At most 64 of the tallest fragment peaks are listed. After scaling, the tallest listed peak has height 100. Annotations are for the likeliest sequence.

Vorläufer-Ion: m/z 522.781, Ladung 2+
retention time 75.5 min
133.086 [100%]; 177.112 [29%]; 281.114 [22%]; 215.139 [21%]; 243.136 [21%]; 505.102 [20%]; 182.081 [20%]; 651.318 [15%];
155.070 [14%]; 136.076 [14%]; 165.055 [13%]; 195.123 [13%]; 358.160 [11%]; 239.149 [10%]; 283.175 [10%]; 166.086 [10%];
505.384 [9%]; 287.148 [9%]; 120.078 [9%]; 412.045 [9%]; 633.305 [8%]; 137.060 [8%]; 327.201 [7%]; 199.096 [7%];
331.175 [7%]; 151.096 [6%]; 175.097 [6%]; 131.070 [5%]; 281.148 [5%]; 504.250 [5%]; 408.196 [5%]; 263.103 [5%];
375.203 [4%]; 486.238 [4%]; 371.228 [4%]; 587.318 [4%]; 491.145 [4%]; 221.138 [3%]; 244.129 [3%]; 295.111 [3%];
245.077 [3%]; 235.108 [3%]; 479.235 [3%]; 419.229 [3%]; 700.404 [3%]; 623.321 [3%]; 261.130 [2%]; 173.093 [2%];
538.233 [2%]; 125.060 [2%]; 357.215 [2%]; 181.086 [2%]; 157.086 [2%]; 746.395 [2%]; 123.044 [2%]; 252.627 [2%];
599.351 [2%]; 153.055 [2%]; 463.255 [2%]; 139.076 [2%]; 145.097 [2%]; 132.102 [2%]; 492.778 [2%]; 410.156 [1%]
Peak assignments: immonium F at 120.078, immonium Y at 136.076, a2 at 145.097, b2 at 173.093, y1 at 182.081, b3 at 244.129, y2 at 281.148, b4 at 357.215, b5-H2O at 486.238, b5 at 504.250, b6-CH4SO at 587.318, a6 at 623.321, b6-H2O at 633.305, b6 at 651.318, b7-CH4SO at 700.404, b7-H2O at 746.395
First choice: TAALM(+15.99)FLVY, probability 99%
Matched intensity: 19%; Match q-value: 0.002; Source protein: Peroxisomal membrane protein PMP34 (SLC25A17, O43808); Order taken from the database: T1-A2

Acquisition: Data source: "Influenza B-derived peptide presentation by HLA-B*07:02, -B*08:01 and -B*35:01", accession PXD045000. Sample origin: Homo sapiens. Sample conditions: strain: C1R.B*35:01; material: B-lymphoblastoid cells; genotype: transfected with HLA-B*35:01; treatment: uninfected; extract: HLA class I peptides immunopurified with W6/32 antibody; fraction: pool 2. Undigested sample; no protease applied. Instrument of acquisition: Q Exactive.